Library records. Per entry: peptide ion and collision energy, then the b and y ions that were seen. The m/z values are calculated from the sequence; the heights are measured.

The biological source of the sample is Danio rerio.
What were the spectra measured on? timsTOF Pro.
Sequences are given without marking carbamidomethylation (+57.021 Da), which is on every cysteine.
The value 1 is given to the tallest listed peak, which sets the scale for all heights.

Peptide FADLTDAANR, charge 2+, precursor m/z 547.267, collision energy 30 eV
219.113 ; intensité 0.30 <b2>
289.162 ; intensité 0.31 <y2>
334.140 ; intensité 1.00 <b3>
360.199 ; intensité 0.13 <y3>
431.236 ; intensité 0.93 <y4>
447.224 ; intensité 0.19 <b4>
546.263 ; intensité 0.89 <y5>
548.271 ; intensité 0.30 <b5>
647.311 ; intensité 0.74 <y6>
663.298 ; intensité 0.28 <b6>
760.395 ; intensité 0.60 <y7>
805.373 ; intensité 0.26 <b8>
875.422 ; intensité 0.51 <y8>
946.459 ; intensité 0.19 <y9>

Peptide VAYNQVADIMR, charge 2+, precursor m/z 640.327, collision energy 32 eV
306.159 ; intensité 0.16 <y2>
334.176 ; intensité 0.10 <b3>
419.243 ; intensité 0.35 <y3>
448.219 ; intensité 0.10 <b4>
534.270 ; intensité 0.20 <y4>
576.278 ; intensité 0.09 <b5>
605.308 ; intensité 1.00 <y5>
675.346 ; intensité 0.01 <b6>
704.376 ; intensité 0.14 <y6>
832.435 ; intensité 0.14 <y7>
861.410 ; intensité 0.03 <b8>
946.477 ; intensité 0.04 <y8>
974.494 ; intensité 0.03 <b9>
1109.541 ; intensité 0.06 <y9>
1180.578 ; intensité 0.05 <y10>

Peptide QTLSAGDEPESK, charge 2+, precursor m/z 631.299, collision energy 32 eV
230.114 ; intensité 0.26 <b2>
234.145 ; intensité 0.39 <y2>
343.198 ; intensité 0.79 <b3>
363.187 ; intensité 0.61 <y3>
430.230 ; intensité 0.25 <b4>
460.240 ; intensité 1.00 <y4>
589.283 ; intensité 0.58 <y5>
704.310 ; intensité 0.53 <y6>
761.331 ; intensité 0.82 <y7>
802.358 ; intensité 0.13 <b8>
832.368 ; intensité 0.65 <y8>
919.400 ; intensité 0.45 <y9>
1032.484 ; intensité 0.73 <y10>
1133.532 ; intensité 0.31 <y11>

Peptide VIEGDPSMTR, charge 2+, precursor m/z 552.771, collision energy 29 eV
276.167 ; intensité 0.68 <y2>
399.224 ; intensité 0.33 <b4>
494.239 ; intensité 0.59 <y4>
514.251 ; intensité 0.12 <b5>
591.292 ; intensité 1.00 <y5>
706.319 ; intensité 0.14 <y6>
763.340 ; intensité 0.10 <y7>
892.383 ; intensité 0.79 <y8>
1005.467 ; intensité 0.24 <y9>